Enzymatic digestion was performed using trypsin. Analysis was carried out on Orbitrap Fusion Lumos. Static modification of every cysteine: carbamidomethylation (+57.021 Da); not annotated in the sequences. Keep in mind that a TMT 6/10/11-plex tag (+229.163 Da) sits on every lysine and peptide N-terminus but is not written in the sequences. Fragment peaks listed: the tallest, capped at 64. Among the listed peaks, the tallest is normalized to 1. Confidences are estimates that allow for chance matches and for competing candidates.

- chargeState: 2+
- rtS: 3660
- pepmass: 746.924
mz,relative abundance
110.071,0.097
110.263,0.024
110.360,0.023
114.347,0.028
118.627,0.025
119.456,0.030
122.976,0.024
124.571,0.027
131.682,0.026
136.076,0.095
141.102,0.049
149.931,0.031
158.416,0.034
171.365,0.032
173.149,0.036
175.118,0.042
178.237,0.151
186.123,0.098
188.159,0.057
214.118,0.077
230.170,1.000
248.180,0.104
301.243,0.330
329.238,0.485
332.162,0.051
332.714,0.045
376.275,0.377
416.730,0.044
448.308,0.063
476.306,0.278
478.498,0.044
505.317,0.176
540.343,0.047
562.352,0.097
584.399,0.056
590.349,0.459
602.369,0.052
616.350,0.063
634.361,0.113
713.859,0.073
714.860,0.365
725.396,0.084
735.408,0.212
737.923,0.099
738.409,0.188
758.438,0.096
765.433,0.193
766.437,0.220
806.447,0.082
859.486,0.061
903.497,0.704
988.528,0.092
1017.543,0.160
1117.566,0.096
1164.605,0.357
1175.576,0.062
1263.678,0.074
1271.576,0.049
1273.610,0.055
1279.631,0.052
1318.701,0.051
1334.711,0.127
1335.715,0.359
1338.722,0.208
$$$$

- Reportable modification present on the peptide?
  None to report.

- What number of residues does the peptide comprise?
  9 residues.

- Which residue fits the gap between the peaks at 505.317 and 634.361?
  The peaks are 129.044 apart, matching glutamate (E) with residue mass 129.043.

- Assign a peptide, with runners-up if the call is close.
  VFNPATEEK
Confidence: almost certain, 99%

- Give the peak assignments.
  cleaved tag = 230.17, y6 = 903.50, b1 = 329.24, b3 = 590.35, y1 = 376.28, y8 = 1164.61, a1 = 301.24, b2 = 476.31, y4 = 735.41, precursor-NH3^2 = 738.41, y2 = 505.32, y7 = 1017.54, y3 = 634.36, precursor-H2O^2 = 737.92, a3 = 562.35, b8 = 1117.57, b5 = 758.44, b7 = 988.53, y5 = 806.45, y3-H2O = 616.35, a2 = 448.31, b6 = 859.49

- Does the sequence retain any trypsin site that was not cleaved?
  Count: 0.

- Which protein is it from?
  Aldehyde dehydrogenase domain-containing protein (ALDH1A1, A0ABI7Y9T4), residues 40 to 48.

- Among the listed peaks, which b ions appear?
  b1, b2, b3, b5, b6, b7 and b8.

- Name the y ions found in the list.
  y1, y2, y3, y4, y5, y6, y7 and y8.